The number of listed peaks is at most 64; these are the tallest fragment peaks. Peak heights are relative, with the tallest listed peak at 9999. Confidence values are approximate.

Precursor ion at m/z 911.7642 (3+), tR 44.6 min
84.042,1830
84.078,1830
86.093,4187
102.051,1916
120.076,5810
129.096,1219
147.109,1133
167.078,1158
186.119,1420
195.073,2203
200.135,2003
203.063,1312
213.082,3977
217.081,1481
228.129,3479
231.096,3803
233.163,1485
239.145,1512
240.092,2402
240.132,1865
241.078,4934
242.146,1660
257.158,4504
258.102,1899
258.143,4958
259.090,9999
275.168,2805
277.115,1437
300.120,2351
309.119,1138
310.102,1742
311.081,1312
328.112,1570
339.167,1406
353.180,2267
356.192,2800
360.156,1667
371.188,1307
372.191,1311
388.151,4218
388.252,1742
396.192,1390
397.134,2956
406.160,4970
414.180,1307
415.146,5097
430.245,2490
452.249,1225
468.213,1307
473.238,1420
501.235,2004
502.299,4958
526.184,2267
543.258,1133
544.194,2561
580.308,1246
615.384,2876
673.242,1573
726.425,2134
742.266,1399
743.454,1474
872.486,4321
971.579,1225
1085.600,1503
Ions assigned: 84.04 (imm E-H2O), 147.11 (y1), 186.12 (y3-NH3^2), 231.10 (a2), 241.08 (b2-H2O), 257.16 (y2-H2O), 258.14 (y2-NH3), 259.09 (b2), 275.17 (y2), 300.12 (internal-PDS), 353.18 (internal-EQL-H2O), 356.19 (internal-QLN), 371.19 (internal-EQL), 372.19 (internal-SANV), 388.15 (b3-H2O), 388.25 (y3), 406.16 (b3), 415.15 (internal-PDSD), 501.24 (b4-H2O), 502.30 (y4), 544.19 (internal-PDSDE), 615.38 (y5), 726.43 (y6-NH3), 743.45 (y6), 872.49 (y7), 971.58 (y8), 1085.60 (y9)
Possible peptides:
- EEFLANNPDSDEESANVEQLNIQK (prob. 90%)
Modified residues: none | Elemental formula: C114H177N31O47 | Theoretical neutral mass: 2732.2413 Da | Cleavages seen: 11 of 23 | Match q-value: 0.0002 | Neutral mass: 2732.271 Da

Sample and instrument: Enzymatic digestion was performed using trypsin.